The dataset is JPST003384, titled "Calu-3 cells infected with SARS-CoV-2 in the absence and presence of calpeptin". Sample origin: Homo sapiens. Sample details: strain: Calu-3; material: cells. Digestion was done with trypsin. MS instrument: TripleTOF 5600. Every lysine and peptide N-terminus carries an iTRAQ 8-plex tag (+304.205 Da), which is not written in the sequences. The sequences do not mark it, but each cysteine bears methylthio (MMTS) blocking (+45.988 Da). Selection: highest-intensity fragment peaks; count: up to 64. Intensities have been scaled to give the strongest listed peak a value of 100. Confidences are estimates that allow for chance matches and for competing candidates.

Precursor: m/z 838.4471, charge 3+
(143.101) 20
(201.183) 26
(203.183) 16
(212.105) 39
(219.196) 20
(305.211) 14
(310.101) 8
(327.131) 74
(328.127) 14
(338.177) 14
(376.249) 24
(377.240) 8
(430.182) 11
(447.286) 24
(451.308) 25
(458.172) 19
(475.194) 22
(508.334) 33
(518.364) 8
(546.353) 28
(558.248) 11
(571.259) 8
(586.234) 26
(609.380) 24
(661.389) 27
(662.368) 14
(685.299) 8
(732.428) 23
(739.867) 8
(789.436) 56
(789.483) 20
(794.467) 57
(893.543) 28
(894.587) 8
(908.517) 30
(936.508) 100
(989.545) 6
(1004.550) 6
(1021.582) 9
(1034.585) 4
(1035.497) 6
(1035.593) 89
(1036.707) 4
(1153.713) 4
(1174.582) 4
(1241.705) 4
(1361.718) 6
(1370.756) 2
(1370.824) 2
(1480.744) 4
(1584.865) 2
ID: AAVDAGFVPNDMQVGQTGK
Confidence: confident
Mods: only the fixed ones
Precursor error: -0.4 ppm
Share of listed intensity explained: 69%
Bond coverage: 14 of 18
Species: Homo sapiens
Neutral mass: 2512.319 Da
Labelled peaks:
b(7) 936.508
b(8) 1035.593
int(PND) 327.131
y(5) 794.467
b(6) 789.436
int(PN) 212.105
y(2) 508.334
a(7) 908.517
b(3) 546.353
y(6) 893.543
b(4) 661.389
b(2) 447.286
b(1) 376.249
y(3) 609.380
b(5) 732.428
int(PNDM) 458.172
whole tag 305.211
y(7) 1021.582
a(3) 518.364
int(PNDMQV) 685.299
y(7)-NH3 1004.550
b(11) 1361.718